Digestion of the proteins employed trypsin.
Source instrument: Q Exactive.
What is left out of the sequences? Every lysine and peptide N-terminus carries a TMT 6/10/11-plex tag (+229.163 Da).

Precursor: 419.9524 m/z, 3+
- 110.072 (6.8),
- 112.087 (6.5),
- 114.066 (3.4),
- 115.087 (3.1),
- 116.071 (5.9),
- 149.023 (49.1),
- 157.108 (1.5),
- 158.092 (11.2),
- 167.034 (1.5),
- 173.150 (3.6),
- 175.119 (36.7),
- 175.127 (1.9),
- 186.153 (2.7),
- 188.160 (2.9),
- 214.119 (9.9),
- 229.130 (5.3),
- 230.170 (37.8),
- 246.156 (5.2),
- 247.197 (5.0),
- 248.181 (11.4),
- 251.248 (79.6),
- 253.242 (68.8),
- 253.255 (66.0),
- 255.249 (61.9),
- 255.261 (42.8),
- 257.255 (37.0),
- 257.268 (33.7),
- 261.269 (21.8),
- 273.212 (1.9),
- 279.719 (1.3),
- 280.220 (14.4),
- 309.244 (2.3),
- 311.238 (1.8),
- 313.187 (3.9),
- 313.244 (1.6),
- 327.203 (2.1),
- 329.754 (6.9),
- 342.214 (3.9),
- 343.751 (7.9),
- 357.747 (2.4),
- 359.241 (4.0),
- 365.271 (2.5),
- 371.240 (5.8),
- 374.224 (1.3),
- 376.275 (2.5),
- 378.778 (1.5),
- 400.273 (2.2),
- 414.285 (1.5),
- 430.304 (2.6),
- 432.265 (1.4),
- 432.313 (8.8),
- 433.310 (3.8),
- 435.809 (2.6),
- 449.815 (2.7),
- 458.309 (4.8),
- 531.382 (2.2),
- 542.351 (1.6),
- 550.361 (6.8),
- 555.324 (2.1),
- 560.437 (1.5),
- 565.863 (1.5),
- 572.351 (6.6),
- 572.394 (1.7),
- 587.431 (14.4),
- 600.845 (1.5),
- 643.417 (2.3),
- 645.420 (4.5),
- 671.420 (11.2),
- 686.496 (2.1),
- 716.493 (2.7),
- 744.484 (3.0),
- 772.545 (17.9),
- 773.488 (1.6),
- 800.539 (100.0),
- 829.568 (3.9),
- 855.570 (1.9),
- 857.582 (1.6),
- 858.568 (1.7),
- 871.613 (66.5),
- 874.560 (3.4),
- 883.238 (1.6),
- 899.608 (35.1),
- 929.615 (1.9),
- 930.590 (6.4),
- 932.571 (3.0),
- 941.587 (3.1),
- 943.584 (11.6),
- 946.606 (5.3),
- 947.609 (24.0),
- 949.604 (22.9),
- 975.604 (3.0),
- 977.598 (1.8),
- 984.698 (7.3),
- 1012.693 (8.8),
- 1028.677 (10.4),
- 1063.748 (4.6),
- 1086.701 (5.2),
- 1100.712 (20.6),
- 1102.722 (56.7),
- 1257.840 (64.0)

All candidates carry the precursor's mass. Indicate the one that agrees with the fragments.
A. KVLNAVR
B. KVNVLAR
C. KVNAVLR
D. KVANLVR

B, KVNVLAR. For the b and y ions, the match counts are 6 for A, 12 for B, 8 for C and 6 for D.

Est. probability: 0.99
Fragment ions: 112.087 = immonium R-NH3, 157.108 = y1-H2O, 158.092 = y1-NH3, 175.119 = y1, 229.130 = y2-NH3, 230.170 = tag ion, 246.156 = y2, 313.187 = internal-VNV, 327.203 = internal-NVL, 342.214 = y3-NH3, 343.751 = b2 2+, 359.241 = y3, 458.309 = y4, 555.324 = y5-NH3, 572.351 = y5, 587.431 = b1, 671.420 = y6, 686.496 = b2, 772.545 = a3, 800.539 = b3, 871.613 = a4, 899.608 = b4, 984.698 = a5, 1012.693 = b5, 1257.840 = prec